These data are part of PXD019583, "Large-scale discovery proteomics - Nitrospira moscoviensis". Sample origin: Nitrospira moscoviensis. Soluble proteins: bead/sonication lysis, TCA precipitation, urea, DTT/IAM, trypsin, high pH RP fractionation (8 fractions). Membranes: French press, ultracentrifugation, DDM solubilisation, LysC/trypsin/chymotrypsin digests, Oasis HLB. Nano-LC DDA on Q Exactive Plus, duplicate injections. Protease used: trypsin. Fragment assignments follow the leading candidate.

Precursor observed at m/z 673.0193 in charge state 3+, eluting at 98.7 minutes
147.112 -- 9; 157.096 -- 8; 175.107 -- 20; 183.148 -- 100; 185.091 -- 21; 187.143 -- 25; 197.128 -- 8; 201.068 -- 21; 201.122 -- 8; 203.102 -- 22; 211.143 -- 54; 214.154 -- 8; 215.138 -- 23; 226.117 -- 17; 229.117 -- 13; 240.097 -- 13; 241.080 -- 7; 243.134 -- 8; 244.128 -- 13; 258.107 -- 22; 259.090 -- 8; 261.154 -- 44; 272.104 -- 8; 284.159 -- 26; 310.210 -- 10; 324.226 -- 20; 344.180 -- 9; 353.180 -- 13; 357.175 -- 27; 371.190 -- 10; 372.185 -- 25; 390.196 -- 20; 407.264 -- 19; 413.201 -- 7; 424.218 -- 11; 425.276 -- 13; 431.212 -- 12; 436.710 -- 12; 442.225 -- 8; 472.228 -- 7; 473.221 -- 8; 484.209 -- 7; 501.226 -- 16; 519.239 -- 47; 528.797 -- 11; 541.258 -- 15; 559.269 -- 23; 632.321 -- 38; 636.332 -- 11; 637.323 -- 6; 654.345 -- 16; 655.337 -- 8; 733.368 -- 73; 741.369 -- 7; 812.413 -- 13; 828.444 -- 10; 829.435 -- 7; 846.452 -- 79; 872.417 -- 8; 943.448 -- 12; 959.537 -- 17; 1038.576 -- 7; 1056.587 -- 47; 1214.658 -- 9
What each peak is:
- 147.112: y1 +K
- 261.154: y2 +N
- 390.196: y3 +E
- 519.239: y4 +E
- 632.321: y5 +I
- 733.368: y6 +T
- 846.452: y7 +L
- 959.537: y8 +I
- 1056.587: y9 +P
- 528.797: y9++
- 1214.658: y11 +SA
- 203.102: b2 +TT
- 431.212: b4 +VE
- 559.269: b5 +Q
- 244.128: y2-NH3
- 372.185: y3-H2O
- 501.226: y4-H2O
- 828.444: y7-H2O
- 1038.576: y9-H2O
- 185.091: b2-H2O
- 284.159: b3-H2O
- 413.201: b4-H2O
- 541.258: b5-H2O
- 654.345: b6-H2O
- 872.417: b8-H2O
- 943.448: b9-H2O
- 175.107: a2
- 183.148: int. PI-CO
- 187.143: int. LT-CO
- 197.128: int. LT-H2O
- 201.122: int. TV
- 211.143: int. PI
- 215.138: int. LT
- 229.117: int. VE
- 240.097: int. EQ-H2O
- 241.080: int. EE-H2O
- 243.134: int. IE
- 258.107: int. EQ
- 259.090: int. EE
- 324.226: int. PIL
- 344.180: int. TIE
- 353.180: int. EQI-H2O
- 357.175: int. VEQ
- 371.190: int. EQI
- 425.276: int. PILT
- 473.221: int. TIEE
ID: TTVEQIMSAPILTIEENK, firm
PTMs: none
Precursor error: -4.4 ppm
Bond coverage: 13 of 17
Taxon: Nitrospira moscoviensis
Neutral mass: 2016.036 Da
Order taken from the database: V3-E4, I6-M7, S8-A9